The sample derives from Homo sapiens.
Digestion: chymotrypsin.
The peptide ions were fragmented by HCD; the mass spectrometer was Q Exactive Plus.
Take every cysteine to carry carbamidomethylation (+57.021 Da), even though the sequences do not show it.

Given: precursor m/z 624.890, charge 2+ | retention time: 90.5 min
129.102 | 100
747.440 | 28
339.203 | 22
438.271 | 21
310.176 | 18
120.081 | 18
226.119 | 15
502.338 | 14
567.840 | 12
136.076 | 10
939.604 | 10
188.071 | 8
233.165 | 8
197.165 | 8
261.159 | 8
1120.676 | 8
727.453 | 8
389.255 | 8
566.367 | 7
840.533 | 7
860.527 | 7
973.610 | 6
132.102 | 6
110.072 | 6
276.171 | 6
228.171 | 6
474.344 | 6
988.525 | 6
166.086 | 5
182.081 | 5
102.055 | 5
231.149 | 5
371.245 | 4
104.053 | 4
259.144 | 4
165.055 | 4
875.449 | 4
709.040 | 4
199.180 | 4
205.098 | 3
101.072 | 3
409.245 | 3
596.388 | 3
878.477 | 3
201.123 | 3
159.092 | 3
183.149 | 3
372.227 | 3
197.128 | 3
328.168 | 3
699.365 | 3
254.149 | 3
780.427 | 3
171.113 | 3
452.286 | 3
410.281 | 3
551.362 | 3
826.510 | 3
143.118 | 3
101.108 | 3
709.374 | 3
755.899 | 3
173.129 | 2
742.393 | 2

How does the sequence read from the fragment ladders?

The precursor has m/z 624.890 and charge 2+, which gives a neutral mass of 1247.765 Da.

We read the y series from the C-terminus, starting from water plus a proton (19.018):
y1 182.081: +163.063 = Y
y2 310.176: +128.095 = K
y3 409.245: +99.069 = V
y 747.440: +338.195 = a gap, not read here
y 860.527: +113.087 = L/I
y 973.610: +113.083 = L/I
y 1120.676: +147.066 = F
Remainder from the last y ion to MH+: 128.10 = K

For the b series, read from the N-terminus and start from a proton (1.007):
b2 276.171: +275.164 = a gap that fits F + K (order open)
b3 389.255: +113.084 = L/I
b4 502.338: +113.083 = L/I
b6 727.453: +225.115 = a gap that fits P + Q (order open)
b7 840.533: +113.080 = L/I
b8 939.604: +99.071 = V
Going from the last b ion to the whole peptide (MH+ minus water): 291.16 = a gap that fits K + Y (order open)

Sequence with mass gaps: KFLL[gap 225.115]LVKY. L is written for L/I.

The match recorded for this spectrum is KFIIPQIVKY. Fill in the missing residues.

225.115 = PQ (calculated 225.111)
The whole peptide comes to 1247.764 Da, against 1247.765 measured.

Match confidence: confident
Assigned peaks: 101.072 -> immonium Q, 101.108 -> a1, 120.081 -> immonium F, 136.076 -> immonium Y, 182.081 -> y1, 259.144 -> b2-NH3, 276.171 -> b2, 310.176 -> y2, 339.203 -> int. IPQ, 371.245 -> b3-H2O, 372.227 -> b3-NH3, 389.255 -> b3, 409.245 -> y3, 438.271 -> int. PQIV, 452.286 -> int. IIPQ, 474.344 -> a4, 502.338 -> b4, 566.367 -> int. PQIVK, 727.453 -> b6, 747.440 -> y6, 840.533 -> b7, 860.527 -> y7, 939.604 -> b8, 973.610 -> y8, 1120.676 -> y9